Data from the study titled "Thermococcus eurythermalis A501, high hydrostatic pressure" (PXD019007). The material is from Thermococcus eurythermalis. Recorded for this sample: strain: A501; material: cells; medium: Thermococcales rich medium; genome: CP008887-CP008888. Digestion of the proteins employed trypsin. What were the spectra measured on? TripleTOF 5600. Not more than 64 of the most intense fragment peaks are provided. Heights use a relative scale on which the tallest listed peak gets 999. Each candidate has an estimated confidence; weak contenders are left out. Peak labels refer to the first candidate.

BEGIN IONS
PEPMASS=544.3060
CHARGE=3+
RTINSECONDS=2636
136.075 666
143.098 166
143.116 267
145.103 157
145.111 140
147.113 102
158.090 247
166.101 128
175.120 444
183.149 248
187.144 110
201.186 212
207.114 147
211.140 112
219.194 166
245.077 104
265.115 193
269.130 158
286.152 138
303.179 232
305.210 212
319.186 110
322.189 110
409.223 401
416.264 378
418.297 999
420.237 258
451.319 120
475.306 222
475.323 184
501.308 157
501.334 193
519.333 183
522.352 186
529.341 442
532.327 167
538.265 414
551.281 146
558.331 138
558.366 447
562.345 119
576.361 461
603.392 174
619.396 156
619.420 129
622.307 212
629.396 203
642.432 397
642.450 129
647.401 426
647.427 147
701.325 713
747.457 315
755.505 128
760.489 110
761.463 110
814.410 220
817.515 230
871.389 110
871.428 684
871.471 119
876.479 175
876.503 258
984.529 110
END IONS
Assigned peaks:
y1	175.120
y2	322.189
y3	409.223
y4	538.265
y5	701.325
y6	814.410
y7	871.428
y8	984.529
b1	418.297
b2	475.323
b3	576.361
b4	647.401
b5	760.489
b6	817.515
y1-NH3	158.090
b3-H2O	558.366
b4-H2O	629.396
Y immonium	136.075
Assignment: (+304.21)-LGTAIGIYESFR, 99%
Modified residues: an iTRAQ 8-plex tag on the N-terminus; Intensity explained: 46%; Bonds covered: 11 of 11; Protein match: Peptide ABC transporter substrate-binding protein (TEU_03185, A0A097QSJ9); Organism: Thermococcus eurythermalis; Precursor neutral mass: 1629.896 Da; Residues the ladder does not order: none